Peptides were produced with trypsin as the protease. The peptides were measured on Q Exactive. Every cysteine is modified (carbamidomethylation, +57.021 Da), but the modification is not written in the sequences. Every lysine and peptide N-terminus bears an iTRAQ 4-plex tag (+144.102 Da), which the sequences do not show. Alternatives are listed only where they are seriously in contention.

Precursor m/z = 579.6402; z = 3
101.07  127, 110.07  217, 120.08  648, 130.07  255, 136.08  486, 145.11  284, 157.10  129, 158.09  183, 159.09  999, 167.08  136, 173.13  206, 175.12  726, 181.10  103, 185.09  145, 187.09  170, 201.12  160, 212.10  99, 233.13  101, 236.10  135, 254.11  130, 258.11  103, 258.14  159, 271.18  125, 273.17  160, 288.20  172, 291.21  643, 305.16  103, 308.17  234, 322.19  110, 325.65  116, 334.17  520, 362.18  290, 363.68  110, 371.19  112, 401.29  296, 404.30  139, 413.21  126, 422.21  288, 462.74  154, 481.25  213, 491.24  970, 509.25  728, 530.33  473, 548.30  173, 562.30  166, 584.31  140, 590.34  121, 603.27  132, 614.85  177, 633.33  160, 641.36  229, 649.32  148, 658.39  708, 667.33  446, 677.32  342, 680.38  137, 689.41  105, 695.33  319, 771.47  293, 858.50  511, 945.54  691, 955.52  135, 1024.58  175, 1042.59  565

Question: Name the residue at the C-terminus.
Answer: R = arginine.

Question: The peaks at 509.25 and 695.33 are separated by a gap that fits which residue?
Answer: The spacing of 186.08 matches tryptophan (W), whose residue mass is 186.08.

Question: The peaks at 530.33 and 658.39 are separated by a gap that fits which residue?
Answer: Measured gap 128.06 versus residue mass 128.06: a match to glutamine (Q).

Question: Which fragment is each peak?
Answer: 175.12 y1+ +R, 288.20 y2+ +L, 401.29 y3+ +L, 530.33 y4+ +E, 658.39 y5+ +Q, 771.47 y6+ +L, 858.50 y7+ +S, 945.54 y8+ +S, 1042.59 y9+ +P, 308.17 b1+ +Y, 422.21 b2+ +N, 509.25 b3+ +S, 695.33 b4+ +W, 158.09 y1-NH3+, 271.18 y2-NH3+, 641.36 y5-NH3+, 1024.58 y9-H2O+, 491.24 b3-H2O+, 677.32 b4-H2O+, 481.25 a3+, 667.33 a4+, 157.10 int. PS-CO, 167.08 int. PS-H2O, 173.13 int. SL-CO, 185.09 int. PS, 201.12 int. SL, 258.11 int. QE, 371.19 int. LQE, 101.07 imm(Q), 136.08 imm(Y), 159.09 imm(W), 145.11 cleaved tag

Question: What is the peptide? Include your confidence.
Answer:
#1 YNSWPSSLQELLR | very high

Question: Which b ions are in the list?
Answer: b1, b2, b3 and b4.

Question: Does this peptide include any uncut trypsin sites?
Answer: No, none.

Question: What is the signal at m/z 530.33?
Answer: The peak at m/z 530.33 is assigned to y4+, which represents the last 4 residues (ELLR), charge 1+.